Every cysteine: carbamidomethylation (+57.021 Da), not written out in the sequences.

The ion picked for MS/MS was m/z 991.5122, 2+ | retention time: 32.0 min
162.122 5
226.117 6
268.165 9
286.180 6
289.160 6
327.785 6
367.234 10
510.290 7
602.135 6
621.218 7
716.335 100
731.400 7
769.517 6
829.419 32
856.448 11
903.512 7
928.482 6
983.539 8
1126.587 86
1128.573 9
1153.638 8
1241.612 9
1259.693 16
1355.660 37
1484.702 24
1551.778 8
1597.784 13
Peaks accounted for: 268.165 -> b3-H2O, 286.180 -> b3, 289.160 -> y3, 367.234 -> b4-H2O, 716.335 -> y7, 829.419 -> y8, 856.448 -> b9, 928.482 -> y9, 1126.587 -> y11, 1241.612 -> y12, 1355.660 -> y14, 1484.702 -> y15, 1597.784 -> y16
Proposed peptide: VVSVLEGGDPTVIPNSEGGR
Posterior probability: 99%
Lower-ranked matches: none
PTMs: none
Theoretical neutral mass: 1981.0116 Da
Mass error: -0.9 ppm

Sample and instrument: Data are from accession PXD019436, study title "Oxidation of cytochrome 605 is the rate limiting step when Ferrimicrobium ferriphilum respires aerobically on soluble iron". The sample comes from Ferrimicrobium acidiphilum DSM 19497. Experimental condition: strain: DSM 19497; material: cells. The protease here was trypsin. Peptides were fragmented with HCD and the spectra were recorded on Orbitrap Fusion.